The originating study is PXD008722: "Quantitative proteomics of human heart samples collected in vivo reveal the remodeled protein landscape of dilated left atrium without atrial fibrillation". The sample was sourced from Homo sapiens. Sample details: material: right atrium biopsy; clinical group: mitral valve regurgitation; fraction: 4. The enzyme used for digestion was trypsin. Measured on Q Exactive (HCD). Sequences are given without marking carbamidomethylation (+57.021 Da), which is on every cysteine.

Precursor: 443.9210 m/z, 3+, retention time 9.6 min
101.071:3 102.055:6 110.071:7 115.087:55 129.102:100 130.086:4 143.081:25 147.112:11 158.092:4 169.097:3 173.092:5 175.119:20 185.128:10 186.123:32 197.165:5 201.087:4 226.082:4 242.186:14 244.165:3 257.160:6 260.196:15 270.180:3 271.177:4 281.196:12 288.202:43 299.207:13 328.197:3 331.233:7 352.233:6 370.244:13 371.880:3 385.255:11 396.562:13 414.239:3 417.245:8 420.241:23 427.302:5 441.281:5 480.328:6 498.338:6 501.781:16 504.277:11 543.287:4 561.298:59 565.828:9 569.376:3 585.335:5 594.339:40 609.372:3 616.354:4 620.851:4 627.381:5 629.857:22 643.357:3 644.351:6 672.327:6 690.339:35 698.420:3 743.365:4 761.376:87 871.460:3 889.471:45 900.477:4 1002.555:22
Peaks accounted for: 102.055 (imm. E) | 115.087 (a2) | 143.081 (b2) | 158.092 (y1-NH3) | 173.092 (internal AE-CO) | 175.119 (y1) | 186.123 (internal GK) | 201.087 (internal AE) | 242.186 (internal KL) | 257.160 (internal AGK) | 271.177 (y2-NH3) | 288.202 (y2) | 299.207 (internal GKL) | 328.197 (b4) | 370.244 (internal AGKL) | 396.562 (y11^3) | 417.245 (y3) | 420.241 (y12^3) | 427.302 (internal GKLK) | 441.281 (b5) | 501.781 (y9^2) | 504.277 (y4) | 543.287 (y5-H2O) | 561.298 (y5) | 565.828 (y10^2) | 569.376 (b6) | 585.335 (y11-H2O^2) | 594.339 (y11^2) | 620.851 (y12-H2O^2) | 629.857 (y12^2) | 672.327 (y6-H2O) | 690.339 (y6) | 743.365 (y7-H2O) | 761.376 (y7) | 871.460 (y8-H2O) | 889.471 (y8) | 1002.555 (y9)
Leading candidate: AAGKLKAEGSEIR, 99%
Chemical formula: C56H100N18O19
Theoretical neutral mass: 1328.7412 Da
Error: -0.0 ppm
Explained intensity: 73%
Cleavages seen: 12 of 12
Source protein: Protein disulfide-isomerase (P4HB, P07237)
Species: Homo sapiens
Observed mass: 1328.741 Da
Stretches of unproven order: none